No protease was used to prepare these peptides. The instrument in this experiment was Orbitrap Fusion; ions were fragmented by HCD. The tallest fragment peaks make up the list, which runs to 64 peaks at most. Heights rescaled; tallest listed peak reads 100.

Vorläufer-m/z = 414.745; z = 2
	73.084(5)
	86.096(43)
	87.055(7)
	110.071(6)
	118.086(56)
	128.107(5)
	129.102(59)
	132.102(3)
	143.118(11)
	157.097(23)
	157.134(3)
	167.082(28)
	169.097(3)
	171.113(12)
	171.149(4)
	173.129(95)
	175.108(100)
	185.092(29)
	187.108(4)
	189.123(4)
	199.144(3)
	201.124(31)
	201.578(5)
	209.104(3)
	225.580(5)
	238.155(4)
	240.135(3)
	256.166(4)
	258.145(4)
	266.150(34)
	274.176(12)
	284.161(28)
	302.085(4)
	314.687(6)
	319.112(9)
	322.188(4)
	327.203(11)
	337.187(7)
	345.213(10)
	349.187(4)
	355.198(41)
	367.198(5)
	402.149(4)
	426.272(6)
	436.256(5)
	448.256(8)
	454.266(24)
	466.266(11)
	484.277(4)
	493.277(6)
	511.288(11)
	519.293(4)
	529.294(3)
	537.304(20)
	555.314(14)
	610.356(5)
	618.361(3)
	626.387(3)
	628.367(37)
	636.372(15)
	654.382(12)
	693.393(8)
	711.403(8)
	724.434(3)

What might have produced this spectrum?
SLPSVAVGV
Reliability: 99%

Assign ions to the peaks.
imm. L/I = 86.10 | y1 = 118.09 | int. VA-CO = 143.12 | y2-H2O = 157.10 | int. PS-H2O = 167.08 | int. SV-H2O = 169.10 | int. VA = 171.11 | a2 = 173.13 | y2 = 175.11 | int. PS = 185.09 | int. SV = 187.11 | b2 = 201.12 | int. SVA-H2O = 240.14 | y3-H2O = 256.17 | int. SVA = 258.15 | int. PSV-H2O = 266.15 | y3 = 274.18 | int. PSV = 284.16 | y4-H2O = 327.20 | y4 = 345.21 | int. PSVA = 355.20 | b4-H2O = 367.20 | int. PSVAV = 454.27 | b5-H2O = 466.27 | b5 = 484.28 | int. PSVAVG = 511.29 | b6-H2O = 537.30 | b6 = 555.31 | y7-H2O = 610.36 | a7 = 626.39 | y7 = 628.37 | b7-H2O = 636.37 | b7 = 654.38 | b8-H2O = 693.39 | b8 = 711.40

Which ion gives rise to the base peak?
m/z 175.108 represents y2, namely the last 2 residues (GV), charge 1+.

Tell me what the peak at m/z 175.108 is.
The ion y2 accounts for m/z 175.108: the last 2 residues (GV), charge 1+.

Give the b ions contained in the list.
b2, b5, b6, b7 and b8.

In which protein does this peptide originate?
Polycystin-1 (PKD1, P98161), residues 1125 to 1133.